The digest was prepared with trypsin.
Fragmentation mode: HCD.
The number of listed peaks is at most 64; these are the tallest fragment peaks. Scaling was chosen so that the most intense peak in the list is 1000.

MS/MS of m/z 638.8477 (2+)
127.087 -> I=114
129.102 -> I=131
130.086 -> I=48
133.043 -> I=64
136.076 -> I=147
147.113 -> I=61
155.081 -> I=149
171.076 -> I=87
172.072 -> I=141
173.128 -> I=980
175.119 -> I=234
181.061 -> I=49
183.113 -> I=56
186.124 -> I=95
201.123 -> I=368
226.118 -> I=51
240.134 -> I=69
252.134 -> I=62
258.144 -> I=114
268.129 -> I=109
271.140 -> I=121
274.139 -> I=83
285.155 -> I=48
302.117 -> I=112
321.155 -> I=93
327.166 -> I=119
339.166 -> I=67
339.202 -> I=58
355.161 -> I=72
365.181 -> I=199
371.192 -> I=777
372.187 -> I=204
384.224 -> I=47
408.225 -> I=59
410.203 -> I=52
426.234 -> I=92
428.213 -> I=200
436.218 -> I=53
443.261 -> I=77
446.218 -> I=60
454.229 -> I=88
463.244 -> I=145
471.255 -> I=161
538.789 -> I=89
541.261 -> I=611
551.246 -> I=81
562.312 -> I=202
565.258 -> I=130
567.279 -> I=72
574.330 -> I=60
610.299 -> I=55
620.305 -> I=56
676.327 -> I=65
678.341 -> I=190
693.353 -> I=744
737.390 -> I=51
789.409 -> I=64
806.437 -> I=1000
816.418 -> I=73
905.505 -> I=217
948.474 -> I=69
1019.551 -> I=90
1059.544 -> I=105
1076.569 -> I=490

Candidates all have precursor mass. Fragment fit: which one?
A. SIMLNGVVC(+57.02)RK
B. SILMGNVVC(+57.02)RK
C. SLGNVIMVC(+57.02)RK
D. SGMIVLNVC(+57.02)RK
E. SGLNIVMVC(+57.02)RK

The answer is C. Tally of matched b and y ions: 6 for A, 6 for B, 13 for C, 3 for D and 8 for E.

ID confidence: almost certain, 99%
Fragment matches: 129.10 (y1-18); 130.09 (y1-17); 133.04 (C(cam) immonium); 147.11 (y1); 172.07 (internal-GN); 173.13 (a2); 183.11 (b2-18); 201.12 (b2); 240.13 (b3-18); 258.14 (b3); 271.14 (internal-GNV); 285.16 (internal-LGN); 355.16 (b4-17); 372.19 (b4); 384.22 (internal-LGNV); 443.26 (a5); 446.22 (y3-17); 454.23 (b5-17); 463.24 (y3); 471.26 (b5); 538.79 (y9^2+); 562.31 (y4); 676.33 (y5-17); 693.35 (y5); 789.41 (y6-17); 806.44 (y6); 905.51 (y7); 1019.55 (y8); 1059.54 (y9-17); 1076.57 (y9)